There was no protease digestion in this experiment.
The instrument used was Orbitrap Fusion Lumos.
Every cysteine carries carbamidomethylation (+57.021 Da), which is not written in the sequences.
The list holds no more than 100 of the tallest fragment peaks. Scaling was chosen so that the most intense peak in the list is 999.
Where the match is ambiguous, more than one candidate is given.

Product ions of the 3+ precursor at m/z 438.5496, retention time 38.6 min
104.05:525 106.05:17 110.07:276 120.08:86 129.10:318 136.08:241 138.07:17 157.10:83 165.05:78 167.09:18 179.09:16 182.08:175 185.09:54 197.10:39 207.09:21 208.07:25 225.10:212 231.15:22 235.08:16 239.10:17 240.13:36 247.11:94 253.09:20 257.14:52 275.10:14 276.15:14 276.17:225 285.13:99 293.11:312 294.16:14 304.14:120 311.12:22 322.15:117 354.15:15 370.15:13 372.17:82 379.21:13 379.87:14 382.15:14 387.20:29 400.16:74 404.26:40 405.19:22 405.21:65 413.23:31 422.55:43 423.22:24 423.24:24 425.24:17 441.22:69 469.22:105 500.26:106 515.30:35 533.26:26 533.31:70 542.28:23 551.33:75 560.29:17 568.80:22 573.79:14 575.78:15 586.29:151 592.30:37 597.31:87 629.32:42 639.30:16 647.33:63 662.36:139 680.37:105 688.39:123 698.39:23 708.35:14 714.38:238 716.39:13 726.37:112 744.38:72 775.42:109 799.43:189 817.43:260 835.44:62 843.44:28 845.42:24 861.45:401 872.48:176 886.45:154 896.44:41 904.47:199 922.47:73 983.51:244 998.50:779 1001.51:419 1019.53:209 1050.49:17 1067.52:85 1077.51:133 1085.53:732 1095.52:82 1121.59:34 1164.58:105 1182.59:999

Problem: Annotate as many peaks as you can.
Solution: 1182.59: y9 | 998.50: y7 | 1085.53: y8 | 104.05: imm. M | 861.45: y6 | 293.11: y2-H2O | 110.07: imm. H | 136.08: imm. Y | 714.38: y5 | 276.17: internal FK | 225.10: internal SH | 182.08: y1 | 586.29: y4 | 304.14: internal PSH-H2O | 322.15: internal PSH | 500.26: internal SHFK | 469.22: internal PSHF | 1164.58: y9-H2O | 285.13: y4-NH3²⁺ | 597.31: internal PSHFK | 120.08: imm. F | 1067.52: y8-H2O | 157.10: internal PS-CO | 372.17: internal SHF | 551.33: internal FKFK | 744.38: internal PSHFKF | 533.31: internal KFKE | 405.21: internal FKE | 185.09: internal PS | 404.26: internal KFK | 197.10: internal SH-CO | 413.23: internal HFK | 387.20: internal FKE-H2O | 843.44: y6-H2O | 423.24: internal FKF | 311.12: y2 | 207.09: internal SH-H2O | 560.29: internal HFKF | 354.15: internal SHF-H2O

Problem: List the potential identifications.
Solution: MPSHFKFKEY, 0.99

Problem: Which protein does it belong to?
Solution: Phosphatidylinositol 5-phosphate 4-kinase type-2 alpha (PIP4K2A, P48426, Homo sapiens), residues 84 to 93.

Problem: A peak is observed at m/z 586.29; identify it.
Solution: m/z 586.29 is y4: the last 4 residues (FKEY), charge 1+.

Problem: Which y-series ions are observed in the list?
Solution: y1, y2, y4, y5, y6, y7, y8 and y9.

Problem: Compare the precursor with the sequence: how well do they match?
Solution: Error -0.3 ppm vs. calculated m/z 438.5498.